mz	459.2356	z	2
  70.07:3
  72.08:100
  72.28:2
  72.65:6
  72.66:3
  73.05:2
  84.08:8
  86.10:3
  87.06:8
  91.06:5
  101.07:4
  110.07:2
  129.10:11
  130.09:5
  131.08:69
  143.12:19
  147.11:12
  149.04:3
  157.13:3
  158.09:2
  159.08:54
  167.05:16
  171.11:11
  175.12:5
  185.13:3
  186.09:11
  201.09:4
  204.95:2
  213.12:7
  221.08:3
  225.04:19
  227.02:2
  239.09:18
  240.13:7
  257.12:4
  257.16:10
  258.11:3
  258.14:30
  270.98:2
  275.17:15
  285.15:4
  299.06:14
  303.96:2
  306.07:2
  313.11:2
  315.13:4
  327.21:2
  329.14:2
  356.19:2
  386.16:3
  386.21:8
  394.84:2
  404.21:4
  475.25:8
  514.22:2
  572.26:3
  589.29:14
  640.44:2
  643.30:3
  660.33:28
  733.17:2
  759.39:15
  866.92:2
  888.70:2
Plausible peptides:
1. SAVANAEQK	99%
PTMs: none; Elemental formula: C37H64N12O15; Share of listed intensity explained: 75%; Bonds covered: 7 of 8; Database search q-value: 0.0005; Protein match: Large ribosomal subunit protein uL22 (rplV, A0A0K2G9U8); Organism: Nitrospira moscoviensis; Observed mass: 916.457 Da; Order not shown by the fragments: S1-A2
Fragment assignments: immonium V 72.08 | a2 131.08 | b2 159.08 | b3 258.14 | y6 660.33 | int. AV-CO 143.12 | y2 275.17 | y7 759.39 | y5 589.29 | y1 147.11 | int. AV 171.11 | y1-H2O 129.10 | int. AN 186.09 | y2-H2O 257.16 | y4 475.25 | immonium N 87.06 | immonium K-NH3 84.08 | b3-H2O 240.13 | y1-NH3 130.09 | y3 404.21 | int. NAE 315.13 | immonium Q 101.07 | int. VAN 285.15 | int. AE 201.09 | int. ANA 257.12 | y5-NH3 572.26 | b7 643.30 | int. AEQ 329.14 | int. AVAN 356.19 | int. AN-CO 158.09

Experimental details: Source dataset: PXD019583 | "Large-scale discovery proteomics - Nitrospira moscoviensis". Taxonomy: Nitrospira moscoviensis. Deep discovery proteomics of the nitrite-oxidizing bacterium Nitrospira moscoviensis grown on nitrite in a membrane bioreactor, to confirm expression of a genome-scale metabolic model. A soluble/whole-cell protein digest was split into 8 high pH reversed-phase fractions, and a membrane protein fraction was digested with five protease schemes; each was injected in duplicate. Sample conditions: run type: fraction series; strain: M-1; genome: NZ_CP011801.1; material: cells; medium: NOB mineral salts medium with nitrite; setting: membrane bioreactor, steady state; extract: soluble protein fraction, high pH reversed-phase fractionated; fraction: high pH fraction 1. Digestion enzyme: trypsin. Instrument = Q Exactive.